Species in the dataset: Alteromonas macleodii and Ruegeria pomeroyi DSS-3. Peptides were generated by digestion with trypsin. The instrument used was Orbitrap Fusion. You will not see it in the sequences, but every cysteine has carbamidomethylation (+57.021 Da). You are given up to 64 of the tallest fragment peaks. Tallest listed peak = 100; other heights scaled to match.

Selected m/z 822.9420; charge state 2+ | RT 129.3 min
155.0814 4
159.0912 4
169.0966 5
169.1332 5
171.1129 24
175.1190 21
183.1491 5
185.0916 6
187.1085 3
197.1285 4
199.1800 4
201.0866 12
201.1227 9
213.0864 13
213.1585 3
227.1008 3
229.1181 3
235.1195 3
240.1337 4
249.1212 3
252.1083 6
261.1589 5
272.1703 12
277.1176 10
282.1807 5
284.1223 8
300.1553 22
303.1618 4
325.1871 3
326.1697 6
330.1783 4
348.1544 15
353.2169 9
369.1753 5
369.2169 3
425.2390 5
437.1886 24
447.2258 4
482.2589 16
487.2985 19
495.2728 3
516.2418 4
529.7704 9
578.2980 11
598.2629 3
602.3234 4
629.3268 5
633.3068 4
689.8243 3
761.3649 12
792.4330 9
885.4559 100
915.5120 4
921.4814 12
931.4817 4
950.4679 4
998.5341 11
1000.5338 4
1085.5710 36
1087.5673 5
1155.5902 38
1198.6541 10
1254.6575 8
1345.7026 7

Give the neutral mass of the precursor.
With 1.00728 as the proton mass, (m/z − 1.00728) × 2 = 1643.869 Da.

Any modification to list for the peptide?
The answer is no.

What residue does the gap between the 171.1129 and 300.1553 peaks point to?
Taking the difference yields 129.0424, in agreement with glutamate (E), residue mass 129.0426.

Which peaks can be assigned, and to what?
159.0912	immonium W
171.1129	b2
175.1190	y1
201.0866	int. AE
201.1227	int. LS
249.1212	int. EF-CO
261.1589	int. FL
277.1176	int. EF
300.1553	b3
348.1544	int. AEF
447.2258	b4
487.2985	y4
598.2629	int. PWDQA
602.3234	y5
629.3268	b6-H2O
885.4559	y7
998.5341	y8
1085.5710	y9
1198.6541	y10

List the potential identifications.
VAEFLSIPWDQALR, 99%